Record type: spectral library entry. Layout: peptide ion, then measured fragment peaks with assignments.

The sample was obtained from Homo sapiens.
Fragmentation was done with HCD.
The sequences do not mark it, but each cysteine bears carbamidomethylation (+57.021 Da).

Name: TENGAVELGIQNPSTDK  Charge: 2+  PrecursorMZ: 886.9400
120.082 Th / 14
129.103 Th / 12 y1-H2O
175.120 Th / 7
203.104 Th / 13 a2
226.084 Th / 8
231.099 Th / 18 b2
243.111 Th / 22 QN internal
272.173 Th / 36
327.133 Th / 10 b3-H2O
342.180 Th / 8 NGAV internal
402.165 Th / 8 b4
438.163 Th / 11
454.197 Th / 8
455.191 Th / 18 b5-H2O
456.172 Th / 13 b5-NH3
473.202 Th / 11 b5
509.993 Th / 9
515.208 Th / 17
537.234 Th / 11
547.276 Th / 69 y5
554.258 Th / 12 b6-H2O
555.242 Th / 16 b6-NH3
572.272 Th / 8 b6
586.254 Th / 8
644.299 Th / 8
661.318 Th / 36 y6
683.304 Th / 8 b7-H2O
684.294 Th / 8 b7-NH3
772.348 Th / 13 y7-NH3
789.377 Th / 26 y7
826.397 Th / 7
902.463 Th / 17 y8
959.486 Th / 100 y9
1072.568 Th / 49 y10
1131.584 Th / 19
1183.597 Th / 11 y11-H2O
1201.611 Th / 77 y11
1300.679 Th / 41 y12
1428.748 Th / 9 y14
1542.794 Th / 8 y15
Posterior probability: 99%

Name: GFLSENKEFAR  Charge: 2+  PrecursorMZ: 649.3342
110.072 Th / 6
120.082 Th / 37 immonium F
129.103 Th / 20
132.103 Th / 5
136.077 Th / 19
158.093 Th / 5 y1-NH3
169.098 Th / 4
175.120 Th / 34 y1
177.103 Th / 56 a2
181.098 Th / 5
201.124 Th / 5 LS internal
205.098 Th / 39 b2
209.093 Th / 5
217.084 Th / 4 SE internal
226.119 Th / 12
229.155 Th / 22
246.157 Th / 5 y2
273.161 Th / 5
274.188 Th / 5
292.131 Th / 20
318.182 Th / 6 b3
382.708 Th / 6 y6^2+
393.228 Th / 27 y3
396.226 Th / 10
421.174 Th / 6
432.249 Th / 6
490.746 Th / 29 y8^2+
522.270 Th / 34 y4
547.288 Th / 19 y9^2+
620.313 Th / 5
715.376 Th / 10
747.380 Th / 11 y6-NH3
764.408 Th / 51 y6
876.426 Th / 5 y7-NH3
893.454 Th / 28 y7
962.475 Th / 6 y8-H2O
963.466 Th / 13 y8-NH3
980.483 Th / 100 y8
1076.563 Th / 4
1093.569 Th / 24 y9
Posterior probability: 99%

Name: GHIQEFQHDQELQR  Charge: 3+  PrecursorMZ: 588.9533
110.072 Th / 28 immonium H
120.081 Th / 8 immonium F
122.072 Th / 10
132.077 Th / 19
167.093 Th / 25 a2
175.119 Th / 18 y1
178.061 Th / 31
195.088 Th / 100 b2
226.083 Th / 13
226.118 Th / 7
242.150 Th / 8 IQ internal
243.110 Th / 12
308.172 Th / 23 b3
371.193 Th / 8 IQE internal
416.263 Th / 13 y3
463.229 Th / 19 y7^2+
467.733 Th / 27
545.308 Th / 9 y4
565.276 Th / 8 b5
569.946 Th / 8 y13^3+
577.274 Th / 9
583.277 Th / 9 prec-NH3^3+
600.795 Th / 7 y9^2+
656.322 Th / 11
665.313 Th / 10 y10^2+
673.364 Th / 32 y5
709.349 Th / 17
712.328 Th / 11
720.337 Th / 13 y11-H2O^2+
720.832 Th / 37 y11-NH3^2+
729.346 Th / 14 y11^2+
785.885 Th / 37 y12^2+
788.390 Th / 40 y6
837.405 Th / 9
840.396 Th / 6 b7
925.447 Th / 30 y7
934.457 Th / 87
1053.507 Th / 7 y8
1200.579 Th / 9 y9
1329.628 Th / 6 y10
Posterior probability: 99%